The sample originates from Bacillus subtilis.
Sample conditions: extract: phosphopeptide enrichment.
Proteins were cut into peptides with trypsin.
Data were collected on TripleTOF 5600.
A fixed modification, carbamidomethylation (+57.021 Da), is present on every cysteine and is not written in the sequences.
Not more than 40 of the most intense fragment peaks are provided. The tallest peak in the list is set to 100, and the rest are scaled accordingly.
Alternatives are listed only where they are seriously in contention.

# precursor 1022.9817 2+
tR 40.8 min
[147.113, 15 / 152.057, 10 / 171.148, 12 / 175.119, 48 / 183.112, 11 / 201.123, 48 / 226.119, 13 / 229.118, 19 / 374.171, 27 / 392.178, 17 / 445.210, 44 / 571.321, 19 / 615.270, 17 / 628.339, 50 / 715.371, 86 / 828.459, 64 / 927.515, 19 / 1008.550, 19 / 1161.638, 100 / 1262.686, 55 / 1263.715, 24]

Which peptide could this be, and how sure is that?
* EVYACCTHPVLSGPAVER (98%)

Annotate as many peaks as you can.
- y1, 175.119
- y5, 571.321
- y6, 628.339
- y7, 715.371
- y8, 828.459
- y9, 927.515
- y11, 1161.638
- y12, 1262.686
- b2, 229.118
- b3, 392.178
- b3-H2O, 374.171
- b4-H2O, 445.210
- a2, 201.123
- GPA internal, 226.119

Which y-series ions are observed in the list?
y1, y5, y6, y7, y8, y9, y11 and y12.

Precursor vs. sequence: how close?
Error in ppm: -0.9 (calculated m/z 1022.9826).